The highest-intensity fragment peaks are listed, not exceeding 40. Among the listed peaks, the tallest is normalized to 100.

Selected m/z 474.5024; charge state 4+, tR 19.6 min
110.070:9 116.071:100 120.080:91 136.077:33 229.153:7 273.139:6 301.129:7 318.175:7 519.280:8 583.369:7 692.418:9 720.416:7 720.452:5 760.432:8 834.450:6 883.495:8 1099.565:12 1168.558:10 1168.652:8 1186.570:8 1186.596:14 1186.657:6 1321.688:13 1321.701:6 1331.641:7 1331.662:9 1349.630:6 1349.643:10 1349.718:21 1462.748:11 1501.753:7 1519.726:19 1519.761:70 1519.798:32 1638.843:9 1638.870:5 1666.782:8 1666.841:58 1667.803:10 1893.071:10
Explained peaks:
116.071: y1
229.153: y2
583.369: b5
720.416: b6
883.495: b7
1099.565: b9
1186.596: b10
1349.643: b11
1462.748: b12
1519.761: b13
1666.841: b14
1331.641: b11-H2O
1501.753: b13-H2O
1638.843: a14
273.139: int. HY-CO
301.129: int. HY
110.070: imm. H
120.080: imm. F
136.077: imm. Y
Top candidate: GRKLQHYTDSYLGFLP, 0.99
PTMs: none
Elemental formula: C88H131N23O24
Calculated monoisotopic mass: 1893.9737 Da
Precursor mass error: +3.6 ppm
Share of listed intensity explained: 69%
From protein: N-acetylglucosamine-1-phosphotransferase subunits alpha/beta (GNPTAB, Q3T906)
Residues: 878-893
Protein's organism: Homo sapiens

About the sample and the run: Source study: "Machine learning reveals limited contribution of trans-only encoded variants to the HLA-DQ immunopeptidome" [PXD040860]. This sample is of Homo sapiens origin. Conditions of this sample: run type: fraction series; strain: IHW09004; material: HLA-homozygous B lymphoblastoid cells; medium: RPMI with 15% fetal bovine serum and sodium pyruvate; extract: HLA-DQ-bound peptides (SPVL3 antibody affinity eluate); fraction: RP-HPLC fraction 24. Data were acquired on peptides that had not been treated with a protease. These spectra were measured on TripleTOF 5600.